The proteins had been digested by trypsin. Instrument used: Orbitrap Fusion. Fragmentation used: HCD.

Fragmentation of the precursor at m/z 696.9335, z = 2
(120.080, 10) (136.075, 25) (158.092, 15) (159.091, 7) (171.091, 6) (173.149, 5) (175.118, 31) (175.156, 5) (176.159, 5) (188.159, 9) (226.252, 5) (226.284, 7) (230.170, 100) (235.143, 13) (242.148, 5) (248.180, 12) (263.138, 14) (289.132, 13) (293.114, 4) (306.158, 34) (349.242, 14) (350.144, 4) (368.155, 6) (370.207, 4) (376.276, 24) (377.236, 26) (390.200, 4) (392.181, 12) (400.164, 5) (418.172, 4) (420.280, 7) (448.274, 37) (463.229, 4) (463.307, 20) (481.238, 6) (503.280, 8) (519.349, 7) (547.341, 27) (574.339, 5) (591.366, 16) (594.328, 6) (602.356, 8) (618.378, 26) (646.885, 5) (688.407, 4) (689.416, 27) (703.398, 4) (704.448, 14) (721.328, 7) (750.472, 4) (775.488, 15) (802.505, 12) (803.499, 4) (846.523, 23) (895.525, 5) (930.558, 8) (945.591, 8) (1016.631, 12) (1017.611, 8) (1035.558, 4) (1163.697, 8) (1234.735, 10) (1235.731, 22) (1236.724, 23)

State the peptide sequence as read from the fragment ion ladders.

With m/z 696.9335 and charge 2+, the precursor has a neutral mass of 1391.852 Da.

y ladder (C-terminus first), start = water + proton (19.018):
y1 376.276: +357.258 = K(+229.16)
y2 463.307: +87.031 = S
y3 591.366: +128.059 = Q
y4 704.448: +113.082 = L/I
y5 775.488: +71.040 = A
y6 846.523: +71.035 = A
y7 945.591: +99.068 = V
y8 1016.631: +71.040 = A
End of the y ladder to MH+: 376.23 = F with the terminal +229.16

Reading the b ions from the N-terminus, with a proton (1.007) as the start:
b1 377.236: +376.229 = F with the terminal +229.16
b2 448.274: +71.038 = A
b3 547.341: +99.067 = V
b4 618.378: +71.037 = A
b5 689.416: +71.038 = A
b6 802.505: +113.089 = L/I
b7 930.558: +128.053 = Q
The gap from the last b ion to the whole peptide (MH+, less water) is 444.29, which corresponds to a gap consistent with K(+229.16) + S

Sequence matched: (tmt)-FAVAALQSK(tmt) (theoretical mass 1391.854 Da). The mass differences alone cannot distinguish L from I.

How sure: secure, 99%
Explained peaks:
mz,ion
120.080,Imm-F
230.170,tag ion
242.148,int(LQ)
349.242,a1
376.276,y1
377.236,b1
420.280,a2
448.274,b2
463.307,y2
519.349,a3
547.341,b3
574.339,y3-NH3
591.366,y3
618.378,b4
689.416,b5
704.448,y4
775.488,y5
802.505,b6
846.523,y6
930.558,b7
945.591,y7
1016.631,y8